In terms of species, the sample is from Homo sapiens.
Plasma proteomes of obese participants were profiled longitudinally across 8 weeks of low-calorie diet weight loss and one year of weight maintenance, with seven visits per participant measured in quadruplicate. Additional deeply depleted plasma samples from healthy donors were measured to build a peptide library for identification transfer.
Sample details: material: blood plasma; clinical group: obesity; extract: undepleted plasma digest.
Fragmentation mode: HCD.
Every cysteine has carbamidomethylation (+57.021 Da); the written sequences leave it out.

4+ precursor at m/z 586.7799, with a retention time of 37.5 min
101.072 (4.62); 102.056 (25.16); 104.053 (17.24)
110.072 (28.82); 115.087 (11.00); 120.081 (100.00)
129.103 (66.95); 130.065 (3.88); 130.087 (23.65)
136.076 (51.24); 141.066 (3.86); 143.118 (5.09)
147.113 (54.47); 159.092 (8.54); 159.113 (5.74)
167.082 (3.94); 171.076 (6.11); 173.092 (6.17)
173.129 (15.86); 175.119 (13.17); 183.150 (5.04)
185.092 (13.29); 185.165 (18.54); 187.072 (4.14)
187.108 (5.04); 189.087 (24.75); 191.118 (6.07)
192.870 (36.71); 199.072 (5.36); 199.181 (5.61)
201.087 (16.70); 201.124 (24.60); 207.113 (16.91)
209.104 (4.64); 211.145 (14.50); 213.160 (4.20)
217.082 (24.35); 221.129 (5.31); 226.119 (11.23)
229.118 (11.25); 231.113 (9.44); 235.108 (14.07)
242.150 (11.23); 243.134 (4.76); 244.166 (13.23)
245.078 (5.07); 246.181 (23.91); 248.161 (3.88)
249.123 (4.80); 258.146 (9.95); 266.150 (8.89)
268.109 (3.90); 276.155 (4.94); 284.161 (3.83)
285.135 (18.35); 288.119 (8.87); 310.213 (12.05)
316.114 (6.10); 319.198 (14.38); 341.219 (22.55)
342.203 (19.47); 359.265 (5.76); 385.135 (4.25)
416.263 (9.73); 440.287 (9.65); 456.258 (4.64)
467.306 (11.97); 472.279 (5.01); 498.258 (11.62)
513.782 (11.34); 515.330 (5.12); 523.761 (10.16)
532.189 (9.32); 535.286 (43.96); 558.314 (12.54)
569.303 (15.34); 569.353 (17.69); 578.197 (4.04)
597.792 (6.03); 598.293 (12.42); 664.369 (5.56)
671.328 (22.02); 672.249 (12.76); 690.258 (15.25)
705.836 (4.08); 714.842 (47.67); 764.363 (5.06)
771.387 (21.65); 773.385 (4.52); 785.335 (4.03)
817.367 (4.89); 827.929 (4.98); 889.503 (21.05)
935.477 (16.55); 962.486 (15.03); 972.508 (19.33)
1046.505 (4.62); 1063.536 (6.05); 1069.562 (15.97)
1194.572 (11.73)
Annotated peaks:
m/z 147.113: y1 +K
m/z 248.161: y2 +T
m/z 319.198: y3 +A
m/z 456.258: y4 +H
m/z 935.477: y8
m/z 1063.536: y9 +Q
m/z 1194.572: y10 +M
m/z 597.792: y10^2+
m/z 671.328: y11^2+ +F
m/z 714.842: y12^2+ +S
m/z 771.387: y13^2+ +L
m/z 827.929: y14^2+ +L
m/z 217.082: b2 +SE
m/z 288.119: b3 +A
m/z 532.189: b5 +ED
m/z 690.258: b7 +AS
m/z 129.103: y1-H2O
m/z 130.087: y1-NH3
m/z 1046.505: y9-NH3
m/z 523.761: y9-NH3^2+
m/z 705.836: y12-H2O^2+
m/z 199.072: b2-H2O
m/z 672.249: b7-H2O
m/z 785.335: b8-H2O
m/z 189.087: a2
m/z 316.114: AED internal
m/z 101.072: imm(Q)
m/z 102.056: imm(E)
m/z 104.053: imm(M)
m/z 110.072: imm(H)
m/z 120.081: imm(F)
m/z 136.076: imm(Y)
Assignment: SEAEDASLLSFMQGYMKHATK (confident, 99%)
Modifications: none
Elemental formula: C101H158N26O34S2
Calculated mass: 2343.0875 Da
Precursor error: +1.3 ppm
Share of listed intensity explained: 47%
Source protein: Apolipoprotein C-III (APOC3, P02656)
Species: Homo sapiens
Precursor neutral mass: 2343.090 Da
Order taken from the database: S1-E2, E4-D5, A6-S7, G14-K17